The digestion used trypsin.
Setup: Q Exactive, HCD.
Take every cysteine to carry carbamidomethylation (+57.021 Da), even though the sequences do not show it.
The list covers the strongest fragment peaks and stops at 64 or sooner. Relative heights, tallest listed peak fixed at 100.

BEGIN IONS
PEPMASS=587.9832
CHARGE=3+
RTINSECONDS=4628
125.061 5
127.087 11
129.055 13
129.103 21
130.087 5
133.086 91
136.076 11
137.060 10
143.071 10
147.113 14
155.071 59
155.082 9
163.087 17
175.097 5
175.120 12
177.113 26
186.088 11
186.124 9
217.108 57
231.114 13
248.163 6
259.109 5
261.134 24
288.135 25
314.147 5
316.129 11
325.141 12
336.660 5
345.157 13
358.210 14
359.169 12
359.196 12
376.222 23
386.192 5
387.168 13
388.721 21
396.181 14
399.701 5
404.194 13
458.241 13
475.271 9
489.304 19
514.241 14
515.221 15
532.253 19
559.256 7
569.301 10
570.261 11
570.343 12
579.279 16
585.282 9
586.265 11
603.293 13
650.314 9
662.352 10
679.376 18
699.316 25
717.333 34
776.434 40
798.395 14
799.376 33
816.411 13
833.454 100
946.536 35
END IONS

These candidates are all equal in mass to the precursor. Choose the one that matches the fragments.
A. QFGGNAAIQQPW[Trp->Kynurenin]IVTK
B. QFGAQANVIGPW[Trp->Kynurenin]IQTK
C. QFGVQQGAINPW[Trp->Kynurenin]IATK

Choice B (QFGAQANVIGPW[Trp->Kynurenin]IQTK). The counts of b and y ions that match are 2 for A, 14 for B and 5 for C.

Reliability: 0.90
Peak annotations: 833.454 is y7, 776.434 is y6, 946.536 is y8, 717.333 is b7, 799.376 is b8-NH3, 288.135 is PW[Trp->Kynurenin] internal, 699.316 is b7-H2O, 376.222 is y3, 388.721 is y6 2+, 129.103 is y1-H2O, 489.304 is y4, 532.253 is b5, 679.376 is y5, 515.221 is b5-NH3, 798.395 is b8-H2O, 358.210 is y3-H2O, 147.113 is y1, 514.241 is b5-H2O, 387.168 is b4-NH3, 404.194 is b4, 345.157 is GPW[Trp->Kynurenin] internal, 603.293 is b6, 816.411 is b8, 458.241 is IGPW[Trp->Kynurenin] internal, 359.196 is y3-NH3, 586.265 is b6-NH3, 316.129 is b3-NH3, 127.087 is GP-CO internal, 186.088 is AN internal, 662.352 is y5-NH3, 155.082 is GP internal, 585.282 is b6-H2O, 248.163 is y2, 259.109 is b2-NH3, 314.147 is QAN internal, 130.087 is y1-NH3